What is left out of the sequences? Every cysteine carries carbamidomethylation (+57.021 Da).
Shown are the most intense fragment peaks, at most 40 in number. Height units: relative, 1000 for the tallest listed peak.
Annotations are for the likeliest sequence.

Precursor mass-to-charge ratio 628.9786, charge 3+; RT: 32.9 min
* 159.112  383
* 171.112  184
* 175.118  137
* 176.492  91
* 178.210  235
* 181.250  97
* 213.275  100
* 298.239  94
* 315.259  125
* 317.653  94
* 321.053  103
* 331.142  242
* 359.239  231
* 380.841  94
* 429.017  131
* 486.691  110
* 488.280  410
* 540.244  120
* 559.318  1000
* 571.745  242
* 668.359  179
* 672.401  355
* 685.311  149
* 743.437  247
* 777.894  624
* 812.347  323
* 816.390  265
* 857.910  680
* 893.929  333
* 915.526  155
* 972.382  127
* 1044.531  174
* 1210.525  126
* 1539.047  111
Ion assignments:
m/z 171.112: b2+
m/z 175.118: y1+
m/z 331.142: b3+
m/z 359.239: y3+
m/z 488.280: y4+
m/z 559.318: y5+
m/z 571.745: b10++
m/z 672.401: y6+
m/z 743.437: y7+
m/z 777.894: y14++
m/z 857.910: y15++
m/z 1044.531: y10+
Rank 1: VACPRQEDADALAEIAR (confident, 99%)
Modified residues: only the fixed ones; Error: -1.1 ppm; Cleavages seen: 9 of 16; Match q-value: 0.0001; Residues the ladder does not order: V1-A2, P4-E7, D8-D10, I15-A16

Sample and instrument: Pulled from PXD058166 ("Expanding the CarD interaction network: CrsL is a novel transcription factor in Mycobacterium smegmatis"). Organism(s): Mycolicibacterium smegmatis. Sample conditions: material: cells; genotype: ApeB-FLAG; treatment: anhydrotetracycline induction; dose: 10 ng/mL anhydrotetracycline; time: stationary phase (24 h); medium: Middlebrook 7H9 with 0.2% glycerol and 0.05% Tween 80; extract: anti-FLAG immunoprecipitation eluate. The proteins had been digested by trypsin. Setup: Orbitrap Fusion Lumos, HCD.